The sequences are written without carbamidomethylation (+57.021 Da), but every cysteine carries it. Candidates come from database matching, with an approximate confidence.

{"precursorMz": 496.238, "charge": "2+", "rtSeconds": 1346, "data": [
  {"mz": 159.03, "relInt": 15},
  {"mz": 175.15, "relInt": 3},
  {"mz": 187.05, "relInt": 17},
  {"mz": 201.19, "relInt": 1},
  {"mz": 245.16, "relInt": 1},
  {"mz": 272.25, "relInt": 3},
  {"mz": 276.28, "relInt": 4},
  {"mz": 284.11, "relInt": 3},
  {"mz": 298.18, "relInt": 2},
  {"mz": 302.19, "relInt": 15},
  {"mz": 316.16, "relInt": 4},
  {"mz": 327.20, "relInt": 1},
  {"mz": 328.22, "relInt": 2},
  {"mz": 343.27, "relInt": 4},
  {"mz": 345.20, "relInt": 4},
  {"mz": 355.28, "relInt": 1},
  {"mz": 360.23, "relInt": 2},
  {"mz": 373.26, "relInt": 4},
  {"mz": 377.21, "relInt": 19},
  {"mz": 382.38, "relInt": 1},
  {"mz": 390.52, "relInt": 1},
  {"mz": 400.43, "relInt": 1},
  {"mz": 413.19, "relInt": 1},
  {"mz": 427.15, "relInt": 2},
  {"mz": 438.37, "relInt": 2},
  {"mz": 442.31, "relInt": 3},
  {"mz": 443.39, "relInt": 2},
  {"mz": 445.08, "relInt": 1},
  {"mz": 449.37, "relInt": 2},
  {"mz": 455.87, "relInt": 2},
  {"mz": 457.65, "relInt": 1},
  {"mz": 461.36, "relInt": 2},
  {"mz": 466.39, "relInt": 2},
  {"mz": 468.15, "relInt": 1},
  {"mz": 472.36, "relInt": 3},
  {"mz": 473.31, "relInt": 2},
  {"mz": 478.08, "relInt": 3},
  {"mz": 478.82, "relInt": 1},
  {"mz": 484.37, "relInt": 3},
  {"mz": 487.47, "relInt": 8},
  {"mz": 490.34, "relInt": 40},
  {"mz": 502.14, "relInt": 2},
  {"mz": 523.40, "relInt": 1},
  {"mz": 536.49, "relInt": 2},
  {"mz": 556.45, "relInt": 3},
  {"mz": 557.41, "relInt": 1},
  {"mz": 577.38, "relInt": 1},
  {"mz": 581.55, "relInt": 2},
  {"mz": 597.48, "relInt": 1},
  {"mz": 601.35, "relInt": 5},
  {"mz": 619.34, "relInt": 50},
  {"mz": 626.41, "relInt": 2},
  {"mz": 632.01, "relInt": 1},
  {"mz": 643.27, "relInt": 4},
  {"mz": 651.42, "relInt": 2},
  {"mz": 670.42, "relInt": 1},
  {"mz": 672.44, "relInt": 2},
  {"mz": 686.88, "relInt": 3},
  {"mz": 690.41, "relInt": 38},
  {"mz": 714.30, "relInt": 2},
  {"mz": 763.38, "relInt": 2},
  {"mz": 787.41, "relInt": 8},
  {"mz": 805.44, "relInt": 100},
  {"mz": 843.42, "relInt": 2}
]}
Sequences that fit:
- GEDAELTTR [secure, 99%]
Modified residues: none; Monoisotopic mass: 990.4618 Da; Share of listed intensity explained: 77%; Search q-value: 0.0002
Explained peaks: y7 = 805.44; y5 = 619.34; y4 = 490.34; y6 = 690.41; y3 = 377.21; b2 = 187.05; b3 = 302.19; a2 = 159.03; y7-H2O = 787.41; y5-H2O = 601.35; b4 = 373.26; y2 = 276.28; a4 = 345.20; y1 = 175.15; b3-H2O = 284.11; y4-H2O = 472.36; y6-H2O = 672.44

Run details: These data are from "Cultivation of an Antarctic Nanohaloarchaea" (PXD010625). Conditions of this sample: run type: fraction series; organism: Candidatus Nanohaloarchaeum antarcticus with Halorubrum lacusprofundi (enrichment co-culture); material: cells (whole cell protein extract); extract: SDS-PAGE gel slice, in-gel trypsin digest; fraction: gel slice 95-175 kDa. The enzyme used for digestion was trypsin. Mass spectrometer used: Orbitrap Fusion Lumos. Fragment masses are of low resolution, good to about 0.5 m/z.